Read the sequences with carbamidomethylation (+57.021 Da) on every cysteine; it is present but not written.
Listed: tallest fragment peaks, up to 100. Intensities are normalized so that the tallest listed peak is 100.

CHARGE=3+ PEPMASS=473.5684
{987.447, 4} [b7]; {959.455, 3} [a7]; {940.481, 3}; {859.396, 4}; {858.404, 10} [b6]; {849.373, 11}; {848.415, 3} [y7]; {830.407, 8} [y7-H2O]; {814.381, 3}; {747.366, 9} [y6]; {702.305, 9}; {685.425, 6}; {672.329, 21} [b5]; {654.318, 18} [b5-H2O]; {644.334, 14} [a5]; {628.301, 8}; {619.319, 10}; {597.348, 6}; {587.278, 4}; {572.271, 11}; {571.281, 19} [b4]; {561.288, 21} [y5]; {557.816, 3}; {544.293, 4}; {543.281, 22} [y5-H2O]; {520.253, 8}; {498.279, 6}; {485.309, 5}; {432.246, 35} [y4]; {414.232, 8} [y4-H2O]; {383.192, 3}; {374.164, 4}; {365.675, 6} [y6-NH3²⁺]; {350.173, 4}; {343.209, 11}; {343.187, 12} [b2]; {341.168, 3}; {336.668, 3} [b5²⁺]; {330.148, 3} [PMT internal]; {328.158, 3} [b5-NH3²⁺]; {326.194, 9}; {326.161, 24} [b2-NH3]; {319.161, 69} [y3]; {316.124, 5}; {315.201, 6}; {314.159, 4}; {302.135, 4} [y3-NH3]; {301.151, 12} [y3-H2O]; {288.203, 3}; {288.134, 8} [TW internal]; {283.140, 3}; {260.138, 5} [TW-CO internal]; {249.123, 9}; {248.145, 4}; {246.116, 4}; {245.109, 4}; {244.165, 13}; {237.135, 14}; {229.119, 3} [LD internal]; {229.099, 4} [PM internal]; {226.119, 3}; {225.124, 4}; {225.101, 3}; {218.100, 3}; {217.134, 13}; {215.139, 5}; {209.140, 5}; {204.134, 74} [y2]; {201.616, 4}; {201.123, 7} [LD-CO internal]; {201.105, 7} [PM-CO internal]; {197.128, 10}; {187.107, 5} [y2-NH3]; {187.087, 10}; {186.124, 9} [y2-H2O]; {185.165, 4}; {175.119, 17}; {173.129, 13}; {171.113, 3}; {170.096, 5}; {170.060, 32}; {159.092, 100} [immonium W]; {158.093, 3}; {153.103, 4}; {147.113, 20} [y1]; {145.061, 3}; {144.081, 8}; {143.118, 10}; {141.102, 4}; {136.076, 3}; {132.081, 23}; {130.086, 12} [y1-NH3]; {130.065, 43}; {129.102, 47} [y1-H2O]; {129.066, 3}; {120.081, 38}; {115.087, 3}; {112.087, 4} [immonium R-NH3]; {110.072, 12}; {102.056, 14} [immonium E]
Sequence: WRPMTWELDGK - secure
Mods: none
Monoisotopic mass: 1417.6813 Da
Precursor mass error: +1.5 ppm
Protein: Dipeptidase (MXAN_6589, Q1CY13)
Neutral mass: 1417.683 Da
Order not fixed by the main ion series: W1-R2, P3-M4

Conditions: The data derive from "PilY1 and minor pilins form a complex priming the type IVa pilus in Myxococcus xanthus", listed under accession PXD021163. Organism: Myxococcus xanthus DK 1622. Experimental condition: strain: DK1622 derivative. For digestion, trypsin was used. The instrument was Q Exactive.